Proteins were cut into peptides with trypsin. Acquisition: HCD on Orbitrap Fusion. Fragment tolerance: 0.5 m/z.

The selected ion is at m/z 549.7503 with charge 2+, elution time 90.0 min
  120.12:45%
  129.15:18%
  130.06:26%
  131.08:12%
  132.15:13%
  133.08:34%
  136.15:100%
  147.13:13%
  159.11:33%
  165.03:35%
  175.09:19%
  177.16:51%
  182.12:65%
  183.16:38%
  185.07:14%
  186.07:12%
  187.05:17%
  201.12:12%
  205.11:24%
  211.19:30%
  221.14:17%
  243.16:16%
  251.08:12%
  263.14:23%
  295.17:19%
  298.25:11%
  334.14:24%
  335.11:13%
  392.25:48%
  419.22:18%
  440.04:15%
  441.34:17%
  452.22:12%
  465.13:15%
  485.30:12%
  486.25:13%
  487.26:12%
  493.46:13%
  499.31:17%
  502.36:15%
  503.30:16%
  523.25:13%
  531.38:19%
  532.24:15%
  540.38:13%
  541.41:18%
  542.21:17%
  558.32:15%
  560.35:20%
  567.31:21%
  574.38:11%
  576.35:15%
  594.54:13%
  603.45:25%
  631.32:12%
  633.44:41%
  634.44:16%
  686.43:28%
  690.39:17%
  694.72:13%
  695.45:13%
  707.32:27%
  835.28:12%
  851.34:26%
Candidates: {"GFEGGQMPLY": "near certain, 99%"}
PTMs: none
Monoisotopic mass: 1097.4852 Da
Mass error: +0.8 ppm
Explained intensity: 33%
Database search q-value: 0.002
Precursor neutral mass: 1097.486 Da
Fragment matches:
mz,ion
182.12,y1
295.17,y2
392.25,y3
523.25,y4
205.11,b2
334.14,b3
576.35,b6
707.32,b7
187.05,b2-H2O
558.32,b6-H2O
177.16,a2
120.12,immonium F
136.15,immonium Y